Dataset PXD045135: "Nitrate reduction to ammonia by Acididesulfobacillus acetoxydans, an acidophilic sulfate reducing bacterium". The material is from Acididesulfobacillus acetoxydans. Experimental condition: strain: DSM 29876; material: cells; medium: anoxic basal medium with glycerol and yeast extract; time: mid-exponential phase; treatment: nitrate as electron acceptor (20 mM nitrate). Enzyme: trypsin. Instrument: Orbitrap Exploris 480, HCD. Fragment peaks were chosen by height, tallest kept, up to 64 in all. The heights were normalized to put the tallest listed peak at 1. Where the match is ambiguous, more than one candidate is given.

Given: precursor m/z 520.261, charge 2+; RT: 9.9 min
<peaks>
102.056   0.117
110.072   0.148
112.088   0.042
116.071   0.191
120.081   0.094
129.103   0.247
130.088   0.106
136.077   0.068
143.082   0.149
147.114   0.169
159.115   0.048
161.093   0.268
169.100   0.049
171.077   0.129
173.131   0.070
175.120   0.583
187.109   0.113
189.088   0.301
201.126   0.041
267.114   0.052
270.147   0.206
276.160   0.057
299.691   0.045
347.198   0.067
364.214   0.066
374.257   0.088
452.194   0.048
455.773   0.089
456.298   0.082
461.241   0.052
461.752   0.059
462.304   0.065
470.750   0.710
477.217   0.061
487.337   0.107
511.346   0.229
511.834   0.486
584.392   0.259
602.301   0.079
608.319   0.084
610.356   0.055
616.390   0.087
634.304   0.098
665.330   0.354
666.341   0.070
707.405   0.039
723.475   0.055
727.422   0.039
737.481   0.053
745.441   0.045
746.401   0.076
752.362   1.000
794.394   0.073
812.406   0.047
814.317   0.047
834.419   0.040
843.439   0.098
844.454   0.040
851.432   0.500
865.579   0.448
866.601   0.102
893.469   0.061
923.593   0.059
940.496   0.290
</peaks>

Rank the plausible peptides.
STVSGFNAEK
Certainty: very strong, 99%

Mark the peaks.
752.362	y7
851.432	y8
665.330	y6
189.088	b2
161.093	a2
129.103	y1-H2O
270.147	b3-H2O
147.114	y1
171.077	b2-H2O
102.056	imm E
130.088	y1-NH3
120.081	imm F
347.198	y3
276.160	y2
461.241	y4

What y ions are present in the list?
y1, y2, y3, y4, y6, y7 and y8.

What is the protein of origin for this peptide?
Lactose phosphotransferase system repressor (DEACI_2593, A0A8S0WGI8), residues 156 to 165.

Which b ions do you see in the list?
b2.